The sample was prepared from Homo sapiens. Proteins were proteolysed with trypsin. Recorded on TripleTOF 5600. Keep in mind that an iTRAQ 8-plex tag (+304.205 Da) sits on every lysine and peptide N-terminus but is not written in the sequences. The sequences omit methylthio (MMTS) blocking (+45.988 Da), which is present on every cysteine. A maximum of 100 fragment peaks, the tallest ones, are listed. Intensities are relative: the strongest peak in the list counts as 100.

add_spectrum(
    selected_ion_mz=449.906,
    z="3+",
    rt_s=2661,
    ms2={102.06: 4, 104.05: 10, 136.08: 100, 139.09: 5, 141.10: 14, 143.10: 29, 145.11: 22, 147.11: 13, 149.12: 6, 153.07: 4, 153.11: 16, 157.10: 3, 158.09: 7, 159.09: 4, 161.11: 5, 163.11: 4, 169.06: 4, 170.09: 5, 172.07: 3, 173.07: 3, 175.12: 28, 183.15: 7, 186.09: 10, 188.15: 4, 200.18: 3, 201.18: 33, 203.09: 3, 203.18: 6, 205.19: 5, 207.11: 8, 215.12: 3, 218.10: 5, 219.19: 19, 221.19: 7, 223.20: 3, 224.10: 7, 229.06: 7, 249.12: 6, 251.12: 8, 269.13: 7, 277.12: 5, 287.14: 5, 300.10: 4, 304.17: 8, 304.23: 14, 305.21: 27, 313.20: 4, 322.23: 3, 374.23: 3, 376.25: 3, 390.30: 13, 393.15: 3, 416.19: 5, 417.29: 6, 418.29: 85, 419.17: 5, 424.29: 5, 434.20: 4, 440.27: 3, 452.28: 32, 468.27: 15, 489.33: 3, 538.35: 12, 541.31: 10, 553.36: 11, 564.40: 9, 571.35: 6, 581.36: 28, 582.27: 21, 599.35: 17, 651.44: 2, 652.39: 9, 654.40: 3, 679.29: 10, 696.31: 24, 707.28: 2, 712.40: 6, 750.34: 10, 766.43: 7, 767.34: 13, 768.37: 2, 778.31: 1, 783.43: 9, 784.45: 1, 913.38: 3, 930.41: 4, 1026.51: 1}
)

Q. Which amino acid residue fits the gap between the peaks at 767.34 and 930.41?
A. With a residue mass of 163.06, tyrosine (Y) matches the gap of 163.07.

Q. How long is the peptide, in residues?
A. 8 residues.

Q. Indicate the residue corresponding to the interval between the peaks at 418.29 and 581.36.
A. The residue mass of tyrosine (Y) is 163.06, which matches the gap of 163.07.

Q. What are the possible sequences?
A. LYANMFER
Match confidence: 99%

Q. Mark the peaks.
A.
- 136.08: immonium Y
- 418.29: b1
- 581.36: b2
- 175.12: y1
- 305.21: cleaved tag
- 696.31: y5
- 582.27: y4
- 767.34: y6
- 390.30: a1
- 553.36: a2
- 104.05: immonium M
- 679.29: y5-NH3
- 652.39: b3
- 304.17: y2
- 158.09: y1-NH3
- 766.43: b4
- 287.14: y2-NH3
- 434.20: y3-NH3
- 930.41: y7
- 913.38: y7-NH3
- 393.15: int(NMF)